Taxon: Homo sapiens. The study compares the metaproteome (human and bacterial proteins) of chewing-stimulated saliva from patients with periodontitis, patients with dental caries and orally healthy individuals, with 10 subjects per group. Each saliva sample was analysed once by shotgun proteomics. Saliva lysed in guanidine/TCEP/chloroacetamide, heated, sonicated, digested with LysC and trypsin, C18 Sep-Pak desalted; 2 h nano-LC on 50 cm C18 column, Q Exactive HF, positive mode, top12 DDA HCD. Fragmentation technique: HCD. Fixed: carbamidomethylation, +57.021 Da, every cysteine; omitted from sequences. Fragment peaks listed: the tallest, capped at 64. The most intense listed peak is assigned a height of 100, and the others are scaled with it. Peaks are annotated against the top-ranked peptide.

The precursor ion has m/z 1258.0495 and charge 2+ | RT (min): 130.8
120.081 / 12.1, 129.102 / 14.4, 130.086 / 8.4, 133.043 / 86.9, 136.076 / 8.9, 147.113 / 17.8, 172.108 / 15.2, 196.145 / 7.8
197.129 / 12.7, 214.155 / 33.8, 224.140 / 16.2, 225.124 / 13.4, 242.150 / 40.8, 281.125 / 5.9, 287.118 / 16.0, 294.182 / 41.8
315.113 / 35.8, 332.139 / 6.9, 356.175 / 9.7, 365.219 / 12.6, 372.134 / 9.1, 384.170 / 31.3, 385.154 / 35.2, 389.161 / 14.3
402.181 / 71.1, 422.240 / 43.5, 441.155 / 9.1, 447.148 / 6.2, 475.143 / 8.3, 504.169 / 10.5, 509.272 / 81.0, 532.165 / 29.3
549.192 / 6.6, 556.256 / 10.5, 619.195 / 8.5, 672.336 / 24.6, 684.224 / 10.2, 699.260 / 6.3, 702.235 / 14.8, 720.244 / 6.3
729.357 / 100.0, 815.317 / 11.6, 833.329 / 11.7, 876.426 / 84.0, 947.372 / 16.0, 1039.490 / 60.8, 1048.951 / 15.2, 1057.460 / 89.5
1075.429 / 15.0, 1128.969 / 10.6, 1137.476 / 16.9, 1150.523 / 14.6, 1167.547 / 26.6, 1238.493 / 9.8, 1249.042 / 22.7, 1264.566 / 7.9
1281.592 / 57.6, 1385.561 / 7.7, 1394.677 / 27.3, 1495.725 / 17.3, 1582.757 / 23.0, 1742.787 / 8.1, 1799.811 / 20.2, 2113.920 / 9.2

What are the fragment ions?
147.113 → y1 +K
294.182 → y2 +F
365.219 → y3 +A
422.240 → y4 +G
509.272 → y5 +S
672.336 → y6 +Y
729.357 → y7 +G
876.426 → y8 +F
1039.490 → y9 +Y
1167.547 → y10 +Q
1281.592 → y11 +N
1394.677 → y12 +L
1495.725 → y13 +T
1582.757 → y14 +S
1742.787 → y15 +C
1799.811 → y16 +G
2113.920 → y19 +PGC
1057.460 → y19²⁺
1137.476 → y20²⁺ +C
242.150 → b2 +QL
402.181 → b3 +C
556.256 → b5 +PG
129.102 → y1-H2O
130.086 → y1-NH3
1150.523 → y10-NH3
1264.566 → y11-NH3
1048.951 → y19-NH3²⁺
1128.969 → y20-NH3²⁺
224.140 → b2-H2O
225.124 → b2-NH3
384.170 → b3-H2O
385.154 → b3-NH3
699.260 → b6-NH3
214.155 → a2
1249.042 → parent-H2O²⁺
315.113 → internal-CPG
372.134 → internal-PGCG
475.143 → internal-CPGC
532.165 → internal-PGCGC
619.195 → internal-PGCGCS
120.081 → F immonium
133.043 → C(cam) immonium
136.076 → Y immonium

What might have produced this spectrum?
* QLCPGCGCSTLNQYFGYSGAFK | 0.99

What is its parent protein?
Serotransferrin (TF, P02787), residues 191 to 212.

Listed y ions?
y1, y2, y3, y4, y5, y6, y7, y8, y9, y10, y11, y12, y13, y14, y15, y16, y19 and y20.

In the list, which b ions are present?
b2, b3 and b5.

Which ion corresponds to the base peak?
m/z 729.357 corresponds to y7, i.e. the last 7 residues (GYSGAFK), charge 1+.